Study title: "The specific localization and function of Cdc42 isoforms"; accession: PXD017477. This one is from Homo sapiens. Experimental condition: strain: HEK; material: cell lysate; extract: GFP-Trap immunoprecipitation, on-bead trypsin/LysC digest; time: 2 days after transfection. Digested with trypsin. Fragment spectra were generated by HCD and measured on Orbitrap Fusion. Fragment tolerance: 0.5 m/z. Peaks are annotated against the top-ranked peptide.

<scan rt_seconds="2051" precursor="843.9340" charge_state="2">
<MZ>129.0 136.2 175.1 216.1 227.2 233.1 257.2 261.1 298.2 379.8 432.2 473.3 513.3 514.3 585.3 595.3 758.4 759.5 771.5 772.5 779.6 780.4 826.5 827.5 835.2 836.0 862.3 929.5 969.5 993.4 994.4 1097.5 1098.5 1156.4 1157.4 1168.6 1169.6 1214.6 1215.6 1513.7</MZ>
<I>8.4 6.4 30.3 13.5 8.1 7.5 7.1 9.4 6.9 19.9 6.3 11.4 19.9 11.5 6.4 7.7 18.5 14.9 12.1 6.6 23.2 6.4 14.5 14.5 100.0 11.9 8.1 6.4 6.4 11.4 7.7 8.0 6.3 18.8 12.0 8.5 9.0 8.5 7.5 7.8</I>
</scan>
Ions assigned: 175.1 [y1 +R], 473.3 [y4 +AQV], 758.4 [y6 +RE], 779.6 [y13 2+], 261.1 [b2 +EM], 929.5 [b8], 1214.6 [b10 +RE], 257.2 [y2-NH3], 585.3 [y5-NH3], 969.5 [y8-NH3], 1097.5 [y9-NH3], 1168.6 [y10-NH3], 233.1 [a2], 835.2 [precursor-H2O 2+], 1098.5 [y9-NH3 iso1], 1215.6 [b10 iso1]
Sequence: EMLQAQLDREAQVR
Posterior probability: 90%
Mods: none
Protein: Stalled ribosome sensor GCN1 (GCN1, Q92616)
Organism: Homo sapiens